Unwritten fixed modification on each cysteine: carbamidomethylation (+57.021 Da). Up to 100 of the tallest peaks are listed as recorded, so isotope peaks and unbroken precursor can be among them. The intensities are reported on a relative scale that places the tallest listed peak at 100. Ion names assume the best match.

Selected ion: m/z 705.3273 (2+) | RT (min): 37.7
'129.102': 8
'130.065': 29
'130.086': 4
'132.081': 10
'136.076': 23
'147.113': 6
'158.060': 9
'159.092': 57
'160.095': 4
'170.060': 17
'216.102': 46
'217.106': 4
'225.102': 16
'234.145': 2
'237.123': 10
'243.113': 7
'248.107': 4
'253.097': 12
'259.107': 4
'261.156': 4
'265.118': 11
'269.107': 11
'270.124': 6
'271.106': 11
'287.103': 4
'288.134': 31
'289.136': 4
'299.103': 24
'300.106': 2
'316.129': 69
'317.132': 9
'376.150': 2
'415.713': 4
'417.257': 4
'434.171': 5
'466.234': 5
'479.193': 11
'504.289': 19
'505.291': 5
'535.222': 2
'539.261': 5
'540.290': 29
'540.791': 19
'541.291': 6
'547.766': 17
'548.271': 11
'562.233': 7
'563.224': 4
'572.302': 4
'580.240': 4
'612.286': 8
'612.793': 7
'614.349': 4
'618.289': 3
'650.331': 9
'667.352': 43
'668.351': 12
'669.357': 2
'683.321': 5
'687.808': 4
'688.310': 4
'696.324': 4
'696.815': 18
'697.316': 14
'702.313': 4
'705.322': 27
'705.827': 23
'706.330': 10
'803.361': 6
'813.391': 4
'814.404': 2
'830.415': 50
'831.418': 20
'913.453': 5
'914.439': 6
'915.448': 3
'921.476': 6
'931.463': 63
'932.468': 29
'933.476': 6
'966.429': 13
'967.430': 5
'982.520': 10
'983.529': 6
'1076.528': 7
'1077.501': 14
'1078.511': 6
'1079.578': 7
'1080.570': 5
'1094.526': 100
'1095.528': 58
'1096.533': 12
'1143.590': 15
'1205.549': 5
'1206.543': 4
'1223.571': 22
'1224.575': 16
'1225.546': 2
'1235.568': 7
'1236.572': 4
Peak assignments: 147.113 (y1+), 261.156 (y2+), 417.257 (y3+), 504.289 (y4+), 667.352 (y5+), 830.415 (y6+), 415.713 (y6++), 931.463 (y7+), 466.234 (y7++), 1094.526 (y8+), 547.766 (y8++), 1223.571 (y9+), 612.286 (y9++), 316.129 (b2+), 479.193 (b3+), 580.240 (b4+), 129.102 (y1-H2O+), 130.086 (y1-NH3+), 650.331 (y5-NH3+), 813.391 (y6-NH3+), 913.453 (y7-H2O+), 914.439 (y7-NH3+), 1077.501 (y8-NH3+), 1205.549 (y9-H2O+), 562.233 (b4-H2O+), 288.134 (a2+), 696.324 (precursor-H2O++), 696.815 (precursor-NH3++), 237.123 (internal YT-CO), 265.118 (internal YT), 136.076 (immonium Y), 159.092 (immonium W), 160.095 (immonium W 13C), 289.136 (a2+ 13C), 317.132 (b2+ 13C), 505.291 (y4+ 13C), 548.271 (y8++ 13C), 612.793 (y9++ 13C), 668.351 (y5+ 13C), 669.357 (y5+ 13C2), 697.316 (precursor-NH3++ 13C), 831.418 (y6+ 13C), 915.448 (y7-NH3+ 13C), 932.468 (y7+ 13C), 933.476 (y7+ 13C2), 1078.511 (y8-NH3+ 13C), 1095.528 (y8+ 13C), 1096.533 (y8+ 13C2), 1206.543 (y9-H2O+ 13C), 1224.575 (y9+ 13C)
Candidate: WEYTYYSRNK (99%)
Modified residues: none | Chemical formula: C66H88N16O19 | From protein: E3 ubiquitin-protein ligase Topors (TOPORS, Q9NS56) | Location: 702-711 | Species: Homo sapiens

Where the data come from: Sample organism: Homo sapiens. Conditions of this sample: strain: U2OS; treatment: untreated; time: 0 h; extract: His10-SUMO-2 conjugate purification (denaturing). Digest: trypsin. Fragmentation = HCD.